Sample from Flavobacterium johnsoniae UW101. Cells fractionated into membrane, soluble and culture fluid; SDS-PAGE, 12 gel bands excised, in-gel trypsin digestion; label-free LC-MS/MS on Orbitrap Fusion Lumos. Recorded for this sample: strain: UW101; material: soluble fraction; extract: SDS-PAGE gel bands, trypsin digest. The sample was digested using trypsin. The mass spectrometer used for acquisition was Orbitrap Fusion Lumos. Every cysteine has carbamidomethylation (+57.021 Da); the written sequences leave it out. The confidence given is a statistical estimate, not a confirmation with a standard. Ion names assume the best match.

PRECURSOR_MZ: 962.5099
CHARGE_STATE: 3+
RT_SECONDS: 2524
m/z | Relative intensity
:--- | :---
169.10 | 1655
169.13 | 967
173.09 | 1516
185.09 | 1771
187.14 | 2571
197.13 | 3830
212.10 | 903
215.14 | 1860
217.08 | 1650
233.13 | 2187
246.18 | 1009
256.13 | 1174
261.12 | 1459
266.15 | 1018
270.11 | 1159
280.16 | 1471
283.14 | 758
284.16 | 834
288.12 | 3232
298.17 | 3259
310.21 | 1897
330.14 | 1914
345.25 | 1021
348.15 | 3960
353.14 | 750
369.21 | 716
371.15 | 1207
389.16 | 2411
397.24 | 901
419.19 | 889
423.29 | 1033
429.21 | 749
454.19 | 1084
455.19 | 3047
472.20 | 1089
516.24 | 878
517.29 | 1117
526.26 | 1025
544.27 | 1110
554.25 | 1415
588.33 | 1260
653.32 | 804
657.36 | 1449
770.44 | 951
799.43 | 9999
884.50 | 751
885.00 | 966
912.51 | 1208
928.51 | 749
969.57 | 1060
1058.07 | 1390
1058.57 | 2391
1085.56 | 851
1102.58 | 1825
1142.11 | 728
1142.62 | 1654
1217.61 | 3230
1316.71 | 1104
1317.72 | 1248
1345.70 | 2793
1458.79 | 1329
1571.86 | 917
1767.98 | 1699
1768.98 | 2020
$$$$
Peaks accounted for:
- internal PA, 169.10
- internal TA, 173.09
- internal SP, 185.09
- a2, 187.14
- b2-H2O, 197.13
- internal PN, 212.10
- b2, 215.14
- internal DT, 217.08
- internal PY-CO, 233.13
- y2, 246.18
- internal PY, 261.12
- internal PAP, 266.15
- internal TAD-H2O, 270.11
- internal PNA, 283.14
- internal SPV, 284.16
- internal TAD, 288.12
- b3-H2O, 298.17
- internal PVL, 310.21
- internal PYS-H2O, 330.14
- y3, 345.25
- internal PYS, 348.15
- b4-H2O, 369.21
- internal TTAD, 389.16
- internal SPVL, 397.24
- internal DW[+3.9949]L, 419.19
- internal PVLL, 423.29
- internal PAPY, 429.21
- internal PNAGD, 455.19
- internal DW[+3.9949]LP, 516.24
- y5, 517.29
- internal PYSPV, 544.27
- internal PNAGDV, 554.25
- y6, 588.33
- internal PYSPVL, 657.36
- y8, 799.43
- y16++, 884.50
- y16++ isotope, 885.00
- y9, 912.51
- y19++, 1058.07
- y19++ isotope, 1058.57
- y10-NH3, 1085.56
- y10, 1102.58
- y21++, 1142.11
- y21++ isotope, 1142.62
- y11, 1217.61
- y12, 1345.70
- y13, 1458.79
- y14, 1571.86
- y16, 1767.98
- y16 isotope, 1768.98
Hits:
1. ITTADTPAPYSPVLLKDW[+3.9949]LPNAGDVVK: 0.90
Chemical formula: C132H209N31O41
Theoretical neutral mass: 2884.5222 Da
Precursor error: -5.0 ppm
Explained intensity: 86%
Cleavages seen: 15 of 26
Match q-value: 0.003
Protein: Transketolase, central region (Fjoh_1475, A5FJW2)
Species: Flavobacterium johnsoniae
Measured neutral mass: 2884.508 Da